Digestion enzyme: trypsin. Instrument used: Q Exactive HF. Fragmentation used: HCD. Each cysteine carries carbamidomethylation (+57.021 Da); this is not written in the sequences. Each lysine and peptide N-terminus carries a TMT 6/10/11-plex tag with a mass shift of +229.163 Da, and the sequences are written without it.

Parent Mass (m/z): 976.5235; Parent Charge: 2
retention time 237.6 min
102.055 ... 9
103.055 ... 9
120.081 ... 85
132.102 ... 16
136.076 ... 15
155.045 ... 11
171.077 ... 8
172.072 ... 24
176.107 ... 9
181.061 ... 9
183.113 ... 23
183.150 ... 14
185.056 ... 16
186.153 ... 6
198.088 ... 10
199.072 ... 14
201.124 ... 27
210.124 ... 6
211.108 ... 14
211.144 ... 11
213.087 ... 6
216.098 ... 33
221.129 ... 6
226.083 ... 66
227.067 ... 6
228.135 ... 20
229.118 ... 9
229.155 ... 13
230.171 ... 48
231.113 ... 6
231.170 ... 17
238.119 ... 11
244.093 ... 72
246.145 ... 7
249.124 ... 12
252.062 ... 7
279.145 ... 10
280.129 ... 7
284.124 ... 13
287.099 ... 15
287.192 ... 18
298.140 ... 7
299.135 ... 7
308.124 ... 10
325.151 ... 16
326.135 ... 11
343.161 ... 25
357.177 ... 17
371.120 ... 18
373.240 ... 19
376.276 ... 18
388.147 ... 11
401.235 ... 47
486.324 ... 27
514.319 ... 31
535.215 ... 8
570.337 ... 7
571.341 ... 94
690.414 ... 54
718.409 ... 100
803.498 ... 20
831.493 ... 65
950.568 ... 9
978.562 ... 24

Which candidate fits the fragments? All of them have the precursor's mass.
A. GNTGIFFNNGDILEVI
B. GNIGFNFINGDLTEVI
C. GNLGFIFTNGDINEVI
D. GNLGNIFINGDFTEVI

The answer is C. Matched ions (b and y): 4 for A, 7 for B, 9 for C and 6 for D.

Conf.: 99%
Fragment ions: 102.055 = immonium E, 120.081 = immonium F, 132.102 = y1, 230.171 = cleaved tag, 231.170 = y2, 287.099 = int NGD, 287.192 = b1, 343.161 = int DIN, 357.177 = int INE, 373.240 = a2, 388.147 = int TNGD, 401.235 = b2, 486.324 = a3, 514.319 = b3, 571.341 = b4, 690.414 = a5, 718.409 = b5, 803.498 = a6, 831.493 = b6, 950.568 = a7, 978.562 = b7